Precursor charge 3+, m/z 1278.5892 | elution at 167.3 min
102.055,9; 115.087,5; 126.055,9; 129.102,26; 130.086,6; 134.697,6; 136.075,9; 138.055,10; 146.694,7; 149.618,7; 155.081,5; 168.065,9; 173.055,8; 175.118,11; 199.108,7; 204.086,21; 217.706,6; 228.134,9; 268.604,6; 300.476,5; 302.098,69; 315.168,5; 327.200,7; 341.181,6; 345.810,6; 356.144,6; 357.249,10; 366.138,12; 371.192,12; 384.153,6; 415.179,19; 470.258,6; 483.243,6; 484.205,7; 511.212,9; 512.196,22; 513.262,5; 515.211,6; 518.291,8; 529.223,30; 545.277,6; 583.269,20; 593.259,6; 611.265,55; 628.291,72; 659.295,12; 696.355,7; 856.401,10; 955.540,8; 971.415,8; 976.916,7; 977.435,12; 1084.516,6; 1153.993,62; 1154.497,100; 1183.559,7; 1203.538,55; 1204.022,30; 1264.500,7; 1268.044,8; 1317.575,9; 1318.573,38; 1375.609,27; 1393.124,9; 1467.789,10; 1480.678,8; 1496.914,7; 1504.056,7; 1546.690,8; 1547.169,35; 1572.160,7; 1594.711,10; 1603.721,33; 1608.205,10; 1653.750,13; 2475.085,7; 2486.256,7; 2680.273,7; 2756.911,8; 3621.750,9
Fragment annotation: imm. E (102.055) | y_1-H2O (129.102) | y_1-NH3 (130.086) | imm. Y (136.075) | b_2 (173.055) | internal-LN (228.134) | b_3 (302.098) | internal-LNV (327.200) | b_4 (415.179) | b_5-H2O (511.212) | b_5-NH3 (512.196) | y_4 (518.291) | b_5 (529.223) | b_6-NH3 (611.265) | b_6 (628.291) | y_11^2 (659.295) | b_8 (856.401) | b_9 (971.415) | y_16^2 (976.916) | y_8 (977.435) | b_10 (1084.516) | y_19^2 (1153.993) | y_19^2 iso1 (1154.497) | y_10 (1203.538) | y_21^2 (1268.044) | y_11 (1317.575) | y_22^2 (1318.573) | y_26^2 (1546.690) | y_27-NH3^2 (1594.711)
Matches:
* DGELNVLDDILTEVPEQDDELYNPESEQDKNEK picked at isotope +1 | moderate
* DGELNVLDDILTEVPEQ(+0.98)DDELYNPESEQDKNEK | very low
* DGELNVLDDILTEVPEQDDELYN(+0.98)PESEQDKNEK | very low
Organism: Homo sapiens
Observed mass: 3832.746 Da (M+1 peak)

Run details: Derived from Homo sapiens. Digestion enzyme: trypsin. Fragmentation: HCD.